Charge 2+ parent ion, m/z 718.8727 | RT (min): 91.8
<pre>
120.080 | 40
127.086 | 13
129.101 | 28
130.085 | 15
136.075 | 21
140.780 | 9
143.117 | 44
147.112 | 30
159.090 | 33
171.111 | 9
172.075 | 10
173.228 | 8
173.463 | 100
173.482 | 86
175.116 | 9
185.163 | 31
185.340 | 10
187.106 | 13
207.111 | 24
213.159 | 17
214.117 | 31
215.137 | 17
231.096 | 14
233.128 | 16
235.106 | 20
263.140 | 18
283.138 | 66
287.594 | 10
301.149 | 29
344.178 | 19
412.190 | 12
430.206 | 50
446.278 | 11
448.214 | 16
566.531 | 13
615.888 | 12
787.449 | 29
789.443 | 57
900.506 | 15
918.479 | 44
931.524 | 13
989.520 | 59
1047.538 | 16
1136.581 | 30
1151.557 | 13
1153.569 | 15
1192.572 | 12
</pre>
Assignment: (+43.01)-GLSFAEASASNLVK, probability 0.35
Neutral mass: 1435.731 Da
Ions assigned: 120.08: imm. F, 129.10: y1-H2O, 130.09: y1-NH3, 147.11: y1, 214.12: b2, 283.14: b3-H2O, 301.15: b3, 430.21: b4-H2O, 448.21: b4, 789.44: y8, 918.48: y9, 989.52: y10, 1136.58: y11

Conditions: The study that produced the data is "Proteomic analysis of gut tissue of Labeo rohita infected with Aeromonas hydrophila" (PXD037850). The sample originates from Labeo rohita. Sample conditions: material: intestine tissue; treatment: vehicle (PBS injection); time: 48 hours post infection. The protein sample was treated with trypsin for digestion. Run on Orbitrap Fusion, fragmented with HCD.